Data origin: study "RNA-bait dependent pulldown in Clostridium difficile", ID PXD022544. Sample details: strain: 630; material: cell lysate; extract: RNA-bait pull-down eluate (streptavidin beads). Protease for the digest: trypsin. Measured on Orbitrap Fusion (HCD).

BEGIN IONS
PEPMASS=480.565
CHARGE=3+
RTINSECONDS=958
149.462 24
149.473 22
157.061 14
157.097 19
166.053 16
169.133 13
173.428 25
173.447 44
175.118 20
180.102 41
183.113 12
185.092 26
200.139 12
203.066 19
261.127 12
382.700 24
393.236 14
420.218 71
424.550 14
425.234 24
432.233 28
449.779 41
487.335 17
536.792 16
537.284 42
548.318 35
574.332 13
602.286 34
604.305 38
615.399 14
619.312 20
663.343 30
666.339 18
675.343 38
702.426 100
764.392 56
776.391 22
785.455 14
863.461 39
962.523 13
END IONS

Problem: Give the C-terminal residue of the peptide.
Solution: The residue is arginine (R).

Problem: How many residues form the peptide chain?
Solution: Peptide length = 13 residues.

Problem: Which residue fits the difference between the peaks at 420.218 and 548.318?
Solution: Gap 128.100: lysine (K), residue mass 128.095.

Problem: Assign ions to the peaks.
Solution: 175.118 is y(1) +R; 420.218 is y(4) +GST; 548.318 is y(5) +K; 663.343 is y(6) +D; 764.392 is y(7) +T; 382.700 is y(7)(2+); 863.461 is y(8) +V; 432.233 is y(8)(2+); 962.523 is y(9) +V; 619.312 is y(11)(2+) +M[Oxidation]Q; 203.066 is b(2) +SD; 536.792 is y(10)-18(2+); 537.284 is y(10)-17(2+)

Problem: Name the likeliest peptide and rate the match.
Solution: SDM[Oxidation]QVVTDKGSTR
Confidence: firm

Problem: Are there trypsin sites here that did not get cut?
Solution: The sequence shows 1: after K9.

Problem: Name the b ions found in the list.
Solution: b2.

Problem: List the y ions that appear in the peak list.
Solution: y1, y4, y5, y6, y7, y8, y9 and y11.